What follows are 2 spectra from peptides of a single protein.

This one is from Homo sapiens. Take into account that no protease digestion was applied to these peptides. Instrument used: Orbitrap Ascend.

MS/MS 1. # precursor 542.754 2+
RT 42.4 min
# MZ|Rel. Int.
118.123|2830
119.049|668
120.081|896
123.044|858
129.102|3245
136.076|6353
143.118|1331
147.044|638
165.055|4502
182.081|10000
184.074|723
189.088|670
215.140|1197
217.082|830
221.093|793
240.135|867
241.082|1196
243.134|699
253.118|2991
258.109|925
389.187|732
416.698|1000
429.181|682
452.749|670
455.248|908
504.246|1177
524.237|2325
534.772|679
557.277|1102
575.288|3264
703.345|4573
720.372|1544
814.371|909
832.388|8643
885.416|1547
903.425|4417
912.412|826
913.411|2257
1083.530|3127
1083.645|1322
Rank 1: KEMSVQEAY
Reliability: 99%
Fragment assignments:
182.081 y1
832.388 b7
136.076 immonium Y
703.345 b6
903.425 b8
575.288 b5
253.118 y2
885.416 b8-H2O
557.277 b5-H2O
416.698 b7²⁺
258.109 int QE
814.371 b7-H2O
240.135 b2-H2O
389.187 b3

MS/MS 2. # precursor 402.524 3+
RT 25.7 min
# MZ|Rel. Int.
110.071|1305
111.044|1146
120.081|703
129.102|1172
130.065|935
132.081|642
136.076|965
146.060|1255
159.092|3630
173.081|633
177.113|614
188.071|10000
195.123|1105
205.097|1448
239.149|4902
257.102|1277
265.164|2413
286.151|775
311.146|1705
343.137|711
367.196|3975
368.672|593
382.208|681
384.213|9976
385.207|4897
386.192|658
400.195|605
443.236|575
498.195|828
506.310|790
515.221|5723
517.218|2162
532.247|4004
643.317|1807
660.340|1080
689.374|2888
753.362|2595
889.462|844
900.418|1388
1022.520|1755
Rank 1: RENDKQETW
Reliability: 99%
Fragment assignments:
515.221 b4
159.092 immonium W
753.362 b6-H2O
643.317 b5
205.097 y1
900.418 b7
498.195 b4-NH3
286.151 b2
386.192 b6²⁺
400.195 b3

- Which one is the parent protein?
  Desmoplakin (DSP, P15924).